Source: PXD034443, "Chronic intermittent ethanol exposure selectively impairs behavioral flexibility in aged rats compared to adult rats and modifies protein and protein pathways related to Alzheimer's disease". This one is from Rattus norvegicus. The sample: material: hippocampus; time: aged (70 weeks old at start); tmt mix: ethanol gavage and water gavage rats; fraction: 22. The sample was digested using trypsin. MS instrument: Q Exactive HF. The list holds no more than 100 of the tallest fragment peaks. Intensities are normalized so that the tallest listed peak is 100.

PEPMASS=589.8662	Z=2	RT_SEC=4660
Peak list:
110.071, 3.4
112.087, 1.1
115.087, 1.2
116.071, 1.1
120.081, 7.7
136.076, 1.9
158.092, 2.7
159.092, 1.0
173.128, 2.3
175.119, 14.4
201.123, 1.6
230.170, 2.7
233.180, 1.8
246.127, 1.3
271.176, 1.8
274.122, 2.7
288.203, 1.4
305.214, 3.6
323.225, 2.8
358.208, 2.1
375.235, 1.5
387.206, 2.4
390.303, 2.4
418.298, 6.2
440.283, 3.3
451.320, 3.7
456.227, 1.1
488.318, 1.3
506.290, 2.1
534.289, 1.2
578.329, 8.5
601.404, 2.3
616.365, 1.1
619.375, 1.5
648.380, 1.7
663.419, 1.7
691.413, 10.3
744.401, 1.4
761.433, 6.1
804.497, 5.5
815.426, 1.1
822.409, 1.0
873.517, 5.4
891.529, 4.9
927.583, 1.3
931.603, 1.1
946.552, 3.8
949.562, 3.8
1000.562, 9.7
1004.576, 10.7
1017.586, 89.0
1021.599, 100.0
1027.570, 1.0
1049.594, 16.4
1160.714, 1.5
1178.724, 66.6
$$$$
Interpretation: (+304.21)-IC(+57.02)LLSLR
Reliability: very strong
Formula: C46[13C]7H96N12[15N]2O13S
Precursor error: +0.1 ppm
Explained intensity: 34%
From protein: Protein PALS1 (Pals1, B4F7E7)
Taxon: Rattus norvegicus
Precursor neutral mass: 1177.718 Da
Peak identities: 1178.724 p, 175.119 y1, 691.413 b3, 578.329 b2, 418.298 b1, 761.433 y6, 804.497 b4, 873.517 b5-18, 891.529 b5, 305.214 cleaved tag, 158.092 y1-17, 390.303 a1, 601.404 y5, 358.208 y3-17, 271.176 y2-17, 663.419 a3, 375.235 y3, 744.401 y6-17, 288.203 y2, 488.318 y4, 112.087 R-17 immonium